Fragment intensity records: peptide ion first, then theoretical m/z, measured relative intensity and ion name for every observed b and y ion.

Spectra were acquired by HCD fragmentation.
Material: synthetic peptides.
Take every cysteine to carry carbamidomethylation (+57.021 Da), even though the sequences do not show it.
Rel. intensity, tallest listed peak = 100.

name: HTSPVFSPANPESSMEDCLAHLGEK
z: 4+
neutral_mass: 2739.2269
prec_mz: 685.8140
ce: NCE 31
peaks:
  147.113: 21  # y1
  212.103: 13  # b4++
  239.114: 22  # b2
  276.155: 3  # y2
  326.146: 15  # b3
  333.177: 30  # y3
  335.171: 8  # b6++
  378.687: 10  # b7++
  423.199: 6  # b4
  427.214: 2  # b8++
  446.261: 21  # y4
  462.732: 4  # b9++
  464.239: 3  # y8++
  521.753: 4  # y9++
  522.267: 90  # b5
  568.252: 34  # y15+++
  583.320: 30  # y5
  586.274: 10  # y10++
  651.794: 9  # y11++
  654.357: 34  # y6
  662.296: 19  # y18+++
  669.336: 49  # b6
  695.310: 9  # y12++
  738.827: 28  # y13++
  756.367: 46  # b7
  767.441: 13  # y7
  803.348: 15  # y14++
  851.874: 100  # y15++
  908.896: 23  # y16++
  924.457: 25  # b9
  927.472: 18  # y8
  944.414: 7  # y17++
  992.941: 16  # y18++
  1038.500: 14  # b10
  1042.499: 18  # y9
  1171.541: 16  # y10
  1302.582: 7  # y11
  1389.614: 8  # y12
  1476.646: 14  # y13
  1605.688: 3  # y14
  1702.741: 4  # y15

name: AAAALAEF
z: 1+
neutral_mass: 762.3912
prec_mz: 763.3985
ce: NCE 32
peaks:
  143.081: 6  # b2
  214.119: 37  # b3
  285.156: 98  # b4
  295.129: 8  # y2
  366.166: 5  # y3
  398.240: 100  # b5
  469.277: 53  # b6
  479.250: 8  # y4
  598.320: 21  # b7

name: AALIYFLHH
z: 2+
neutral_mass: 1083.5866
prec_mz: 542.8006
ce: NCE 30
peaks:
  143.081: 17  # b2
  156.077: 18  # y1
  256.166: 80  # b3
  293.136: 24  # y2
  358.679: 5  # y5++
  369.250: 10  # b4
  406.220: 13  # y3
  415.221: 8  # y6++
  471.763: 10  # y7++
  507.282: 3  # y8++
  532.313: 2  # b5
  553.288: 29  # y4
  679.381: 2  # b6
  716.352: 100  # y5
  829.436: 39  # y6
  942.520: 11  # y7
  1013.557: 1  # y8

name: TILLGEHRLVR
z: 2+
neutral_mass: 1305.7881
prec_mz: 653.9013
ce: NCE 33
peaks:
  175.119: 100  # y1
  215.139: 74  # b2
  274.187: 5  # y2
  328.223: 44  # b3
  340.719: 47  # y5++
  387.271: 14  # y3
  405.241: 2  # y6++
  433.751: 11  # y7++
  441.307: 3  # b4
  460.769: 3  # b8++
  490.293: 14  # y8++
  517.311: 7  # b9++
  543.373: 3  # y4
  546.835: 33  # y9++
  566.846: 6  # b10++
  603.378: 9  # y10++
  627.371: 3  # b6
  680.431: 20  # y5
  764.430: 4  # b7
  866.495: 20  # y7
  920.531: 10  # b8
  979.580: 12  # y8
  1033.615: 7  # b9
  1092.664: 10  # y9
  1132.684: 27  # b10

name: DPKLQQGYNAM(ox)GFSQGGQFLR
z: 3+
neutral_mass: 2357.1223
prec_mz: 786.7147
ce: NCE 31
peaks:
  175.119: 21  # y1
  213.087: 2  # b2
  288.203: 11  # y2
  341.182: 9  # b3
  435.271: 14  # y3
  446.735: 2  # y8++
  454.266: 13  # b4
  465.738: 3  # b8++
  522.759: 7  # b9++
  558.278: 18  # b10++
  563.330: 3  # y4
  582.325: 9  # b5
  620.352: 16  # y5
  622.298: 2  # y11++
  631.795: 3  # b11++
  677.373: 84  # y6
  710.383: 10  # b6
  767.405: 8  # b7
  805.432: 38  # y7
  892.464: 100  # y8
  930.468: 14  # b8
  1039.532: 16  # y9
  1044.511: 6  # b9
  1096.553: 62  # y10
  1115.548: 8  # b10
  1243.589: 9  # y11
  1319.605: 2  # b12

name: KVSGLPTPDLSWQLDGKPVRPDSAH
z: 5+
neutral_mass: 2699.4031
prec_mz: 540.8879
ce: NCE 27
peaks:
  156.077: 28  # y1
  228.171: 2  # b2
  291.684: 10  # b6++
  314.146: 2  # y3
  342.208: 11  # b7++
  355.193: 6  # y10+++
  372.224: 2  # b4
  393.535: 3  # y11+++
  431.230: 3  # y12+++
  439.728: 11  # y8++
  473.916: 1  # y13+++
  485.308: 55  # b5
  503.775: 1  # y9++
  532.286: 16  # y10++
  535.943: 8  # y14+++
  564.953: 23  # y15+++
  589.799: 16  # y11++
  602.648: 14  # y16+++
  640.990: 17  # y17+++
  646.341: 19  # y12++
  673.341: 100  # y18+++
  683.409: 25  # b7
  707.024: 2  # y19+++
  710.371: 14  # y13++
  803.410: 6  # y14++
  846.926: 9  # y15++
  847.941: 3  # b16++
  878.448: 6  # y8
  895.488: 3  # b9
  903.468: 4  # y16++
  960.982: 3  # y17++

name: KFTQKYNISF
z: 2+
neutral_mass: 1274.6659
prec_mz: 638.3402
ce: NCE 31
peaks:
  166.086: 53  # y1
  253.118: 100  # y2
  276.171: 50  # b2
  377.218: 26  # b3
  455.743: 21  # b7++
  505.277: 18  # b4
  512.285: 47  # b8++
  555.801: 47  # b9++
  633.372: 18  # b5
  643.309: 9  # y5
  771.404: 21  # y6
  796.435: 9  # b6
  899.462: 12  # y7
  910.478: 29  # b7
  1000.510: 35  # y8
  1023.562: 41  # b8
  1147.578: 21  # y9

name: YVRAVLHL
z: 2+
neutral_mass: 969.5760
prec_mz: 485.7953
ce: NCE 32
peaks:
  132.102: 6  # y1
  269.161: 24  # y2
  295.176: 3  # b5++
  382.245: 3  # y3
  419.240: 3  # b3
  420.248: 22  # b7++
  490.277: 2  # b4
  589.346: 19  # b5
  702.430: 100  # b6
  708.452: 3  # y6
  839.489: 6  # b7